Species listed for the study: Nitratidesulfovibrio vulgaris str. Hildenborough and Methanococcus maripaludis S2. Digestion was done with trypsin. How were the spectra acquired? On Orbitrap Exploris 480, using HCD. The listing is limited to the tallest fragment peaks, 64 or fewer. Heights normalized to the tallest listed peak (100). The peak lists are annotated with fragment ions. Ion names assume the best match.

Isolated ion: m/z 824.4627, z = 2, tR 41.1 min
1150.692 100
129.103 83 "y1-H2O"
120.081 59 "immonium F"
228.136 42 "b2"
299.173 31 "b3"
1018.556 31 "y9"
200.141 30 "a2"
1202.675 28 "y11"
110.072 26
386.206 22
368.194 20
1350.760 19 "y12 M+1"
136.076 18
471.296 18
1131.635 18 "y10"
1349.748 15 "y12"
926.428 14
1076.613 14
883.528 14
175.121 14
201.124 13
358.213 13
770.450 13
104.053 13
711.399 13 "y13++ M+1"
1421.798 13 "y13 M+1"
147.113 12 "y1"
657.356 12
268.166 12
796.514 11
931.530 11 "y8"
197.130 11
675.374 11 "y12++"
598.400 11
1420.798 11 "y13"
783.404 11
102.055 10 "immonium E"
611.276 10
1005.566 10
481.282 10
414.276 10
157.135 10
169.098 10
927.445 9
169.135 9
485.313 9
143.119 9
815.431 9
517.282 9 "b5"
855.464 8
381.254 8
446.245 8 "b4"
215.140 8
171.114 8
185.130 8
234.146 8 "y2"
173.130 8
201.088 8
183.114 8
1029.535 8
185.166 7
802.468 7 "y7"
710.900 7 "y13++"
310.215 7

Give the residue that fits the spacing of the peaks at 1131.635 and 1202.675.
Difference 71.040, in line with alanine (A) (residue mass 71.037).

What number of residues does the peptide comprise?
It contains 15 residues.

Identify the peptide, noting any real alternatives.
{"NLAFALSELDRIASK": "99%"}

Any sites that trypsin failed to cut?
Number missed: 1, directly after R11.

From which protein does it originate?
Transcription initiation factor IIB (tfb, Q6M176, Methanococcus maripaludis), residues 150 to 164.

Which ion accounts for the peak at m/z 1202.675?
The peak at m/z 1202.675 comes from y11, that is, the last 11 residues (ALSELDRIASK), charge 1+.